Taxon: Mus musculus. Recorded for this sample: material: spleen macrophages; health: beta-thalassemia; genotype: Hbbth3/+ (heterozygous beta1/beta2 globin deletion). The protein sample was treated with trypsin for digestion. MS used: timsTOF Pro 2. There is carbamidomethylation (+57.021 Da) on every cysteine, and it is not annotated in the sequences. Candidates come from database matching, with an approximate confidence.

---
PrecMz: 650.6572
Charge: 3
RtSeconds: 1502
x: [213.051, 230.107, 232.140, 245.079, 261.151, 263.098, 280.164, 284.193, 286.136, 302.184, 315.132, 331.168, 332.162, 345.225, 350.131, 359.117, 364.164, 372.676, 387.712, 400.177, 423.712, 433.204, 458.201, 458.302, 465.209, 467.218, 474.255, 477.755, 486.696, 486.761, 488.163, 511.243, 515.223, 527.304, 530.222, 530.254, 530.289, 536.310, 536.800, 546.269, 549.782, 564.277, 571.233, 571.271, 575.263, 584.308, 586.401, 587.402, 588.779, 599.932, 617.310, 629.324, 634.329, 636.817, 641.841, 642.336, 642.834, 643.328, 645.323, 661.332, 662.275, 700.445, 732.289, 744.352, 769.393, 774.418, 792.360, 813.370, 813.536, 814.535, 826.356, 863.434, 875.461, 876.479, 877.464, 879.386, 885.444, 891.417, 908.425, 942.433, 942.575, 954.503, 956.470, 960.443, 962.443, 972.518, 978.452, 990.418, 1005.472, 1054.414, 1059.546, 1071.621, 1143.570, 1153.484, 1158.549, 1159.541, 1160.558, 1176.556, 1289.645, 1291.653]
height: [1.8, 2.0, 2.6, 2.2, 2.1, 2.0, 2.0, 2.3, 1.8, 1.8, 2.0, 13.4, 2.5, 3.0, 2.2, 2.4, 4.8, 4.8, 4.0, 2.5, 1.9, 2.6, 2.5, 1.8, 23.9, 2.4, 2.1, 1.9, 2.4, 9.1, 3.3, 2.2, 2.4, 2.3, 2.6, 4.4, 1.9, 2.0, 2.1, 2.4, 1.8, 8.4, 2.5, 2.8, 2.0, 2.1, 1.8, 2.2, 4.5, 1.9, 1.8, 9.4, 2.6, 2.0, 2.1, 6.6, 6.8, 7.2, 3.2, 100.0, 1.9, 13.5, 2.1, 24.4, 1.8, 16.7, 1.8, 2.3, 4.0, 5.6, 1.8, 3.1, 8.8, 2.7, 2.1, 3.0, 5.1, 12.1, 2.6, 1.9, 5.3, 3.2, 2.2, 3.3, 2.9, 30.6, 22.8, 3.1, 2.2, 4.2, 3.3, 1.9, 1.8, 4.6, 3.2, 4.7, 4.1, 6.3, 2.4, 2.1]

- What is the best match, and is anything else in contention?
  TKNDAVDFSPTLPVTCGK
Confidence: high

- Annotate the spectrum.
  y6 at 661.332, y9 at 972.518, b7 at 744.352, y4 at 465.209, b9 at 978.452, y7 at 774.418, y6²⁺ at 331.168, b8 at 891.417, b6 at 629.324, y9²⁺ at 486.761, y8 at 875.461, y5 at 564.277, y6-H2O at 643.328, b11 at 1176.556, y3 at 364.164, b7²⁺ at 372.676, b11²⁺ at 588.779, b5 at 530.254, y7²⁺ at 387.712, y10 at 1059.546, b9-H2O at 960.443, b12²⁺ at 645.323, y9-H2O at 954.503, b11-H2O at 1158.549, internal AVDF at 433.204, internal FSP at 332.162, b12 at 1289.645, internal PVTCG at 515.223, y5-H2O at 546.269, internal DFS at 350.131, y9-H2O²⁺ at 477.755
Probably mixed in: NDEELNKLLGR, charge 2, m/z 650.84; its peaks: y2 at 232.140, y3 at 345.225, b3 at 359.117, b4 at 488.163, y5 at 586.401, y6 at 700.445, y8 at 942.575, b8 at 956.470